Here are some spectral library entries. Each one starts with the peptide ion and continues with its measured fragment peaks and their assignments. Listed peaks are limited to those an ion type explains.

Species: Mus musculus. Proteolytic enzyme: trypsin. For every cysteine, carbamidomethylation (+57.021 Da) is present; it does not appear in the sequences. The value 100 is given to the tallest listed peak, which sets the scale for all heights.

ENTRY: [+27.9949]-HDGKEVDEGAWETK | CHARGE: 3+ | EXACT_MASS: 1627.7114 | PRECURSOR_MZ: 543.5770
m/z & rel. int. & Ion \\
101.071 & 8 & GA-CO internal \\
102.055 & 20 & immonium E \\
110.072 & 62 & immonium H \\
129.066 & 14 & GA internal \\
129.102 & 100 & y1-H2O \\
130.086 & 32 & y1-NH3 \\
147.113 & 51 & y1 \\
159.091 & 67 & immonium W \\
166.061 & 37 & b1 \\
217.082 & 9 & DE-CO internal \\
230.150 & 16 & y2-H2O \\
245.076 & 10 & DE internal \\
248.160 & 72 & y2 \\
281.086 & 22 & b2 \\
289.121 & 15 & b5-H2O²⁺ \\
302.095 & 9 & DEG internal \\
316.129 & 11 & WE internal \\
347.660 & 13 & b6²⁺ \\
359.190 & 24 & y3-H2O \\
377.201 & 14 & y3 \\
405.172 & 14 & b7²⁺ \\
466.203 & 17 & b4 \\
537.572 & 22 & prec-H2O³⁺ \\
563.283 & 34 & y4 \\
577.236 & 22 & b5-H2O \\
595.247 & 16 & b5 \\
666.318 & 14 & y12-NH3²⁺ \\
691.341 & 55 & y6 \\
694.314 & 14 & b6 \\
802.366 & 10 & y7-H2O \\
809.337 & 12 & b7 \\
820.384 & 24 & y7 \\
935.407 & 37 & y8 \\
1034.479 & 10 & y9 \\
1066.430 & 16 & b10 \\
Confidence in the match: highly likely